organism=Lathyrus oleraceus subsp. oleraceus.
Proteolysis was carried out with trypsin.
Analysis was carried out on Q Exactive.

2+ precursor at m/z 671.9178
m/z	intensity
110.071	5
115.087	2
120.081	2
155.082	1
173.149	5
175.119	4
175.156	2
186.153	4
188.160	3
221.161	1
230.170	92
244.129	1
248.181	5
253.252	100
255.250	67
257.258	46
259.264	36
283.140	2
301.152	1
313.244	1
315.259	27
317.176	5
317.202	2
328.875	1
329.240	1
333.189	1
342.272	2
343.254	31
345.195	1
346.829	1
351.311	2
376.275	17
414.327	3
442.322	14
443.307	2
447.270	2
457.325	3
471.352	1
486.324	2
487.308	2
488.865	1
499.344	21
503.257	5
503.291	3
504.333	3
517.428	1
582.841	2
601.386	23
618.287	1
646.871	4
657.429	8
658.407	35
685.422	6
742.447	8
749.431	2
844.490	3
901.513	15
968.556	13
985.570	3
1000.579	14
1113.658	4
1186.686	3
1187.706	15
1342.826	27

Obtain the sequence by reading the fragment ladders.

For precursor m/z 671.9178 and charge 2+: neutral mass 1341.821 Da.

y series, C-terminal residue first, counted from water plus a proton (19.018):
y1 376.275: +357.257 = K(+229.16)
y2 504.333: +128.058 = Q
y3 601.386: +97.053 = P
y4 658.407: +57.021 = G
y5 844.490: +186.083 = W
y6 901.513: +57.023 = G
y7 1000.579: +99.066 = V
End of the y ladder to MH+: 342.25 = L/I with the terminal +229.16

b fragments, read from the N-terminus, starting with one proton (1.007):
b1 343.254: +342.247 = L/I with the terminal +229.16
b2 442.322: +99.068 = V
b3 499.344: +57.022 = G
b4 685.422: +186.078 = W
b5 742.447: +57.025 = G
From the end of the b ladder to the whole peptide (MH+, less water): 582.37 = an unresolved gap

This spectrum was matched to (tmt)-IVGWGPQK(tmt), which has a computed mass of 1341.817 Da. The steps do not tell L from I, so the letters chosen there are not shown by the ladders.

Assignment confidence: firm
Interpreted peaks: 230.170 [tag ion], 283.140 [int(GPQ)], 315.259 [a1], 343.254 [b1], 376.275 [y1], 414.327 [a2], 442.322 [b2], 471.352 [a3], 486.324 [y2-H2O], 487.308 [y2-NH3], 499.344 [b3], 504.333 [y2], 601.386 [y3], 657.429 [a4], 658.407 [y4], 685.422 [b4], 742.447 [b5], 844.490 [y5], 901.513 [y6], 1000.579 [y7], 1342.826 [parent]